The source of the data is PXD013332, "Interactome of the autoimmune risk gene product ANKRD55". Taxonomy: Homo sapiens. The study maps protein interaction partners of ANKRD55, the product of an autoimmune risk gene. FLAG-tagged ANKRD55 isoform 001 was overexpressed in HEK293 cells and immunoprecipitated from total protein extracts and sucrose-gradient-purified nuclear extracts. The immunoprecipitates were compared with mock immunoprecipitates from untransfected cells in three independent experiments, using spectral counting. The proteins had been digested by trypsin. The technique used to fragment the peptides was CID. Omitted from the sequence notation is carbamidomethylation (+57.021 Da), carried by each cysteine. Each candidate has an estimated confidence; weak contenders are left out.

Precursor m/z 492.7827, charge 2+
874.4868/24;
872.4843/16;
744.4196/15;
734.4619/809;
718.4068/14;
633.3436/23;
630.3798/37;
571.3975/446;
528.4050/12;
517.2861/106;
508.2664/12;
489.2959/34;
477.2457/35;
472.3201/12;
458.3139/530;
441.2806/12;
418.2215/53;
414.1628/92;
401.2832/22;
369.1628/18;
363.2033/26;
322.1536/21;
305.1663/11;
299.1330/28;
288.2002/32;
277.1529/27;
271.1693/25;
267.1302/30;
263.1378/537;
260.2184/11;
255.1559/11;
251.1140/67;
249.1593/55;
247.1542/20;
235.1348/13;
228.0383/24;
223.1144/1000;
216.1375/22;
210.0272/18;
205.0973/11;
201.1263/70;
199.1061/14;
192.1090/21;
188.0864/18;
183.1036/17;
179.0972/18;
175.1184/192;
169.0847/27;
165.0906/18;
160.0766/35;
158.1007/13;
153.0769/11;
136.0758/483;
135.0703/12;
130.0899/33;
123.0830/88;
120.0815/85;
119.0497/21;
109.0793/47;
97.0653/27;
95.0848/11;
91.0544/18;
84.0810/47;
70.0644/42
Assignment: SYYLGLLR (confident)
Chemical formula: C47H73N11O12
Precursor error: +6.9 ppm
Bonds covered: 6 of 7
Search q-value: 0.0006
Taxon: Homo sapiens
Precursor neutral mass: 983.551 Da
Fragment annotation: y1 at 175.12; y2 at 288.20; y3 at 401.28; y4 at 458.31; y5 at 571.40; y6 at 734.46; b3 at 414.16; y4-NH3 at 441.28; int YL-CO at 249.16; int YL at 277.15; Y immonium at 136.08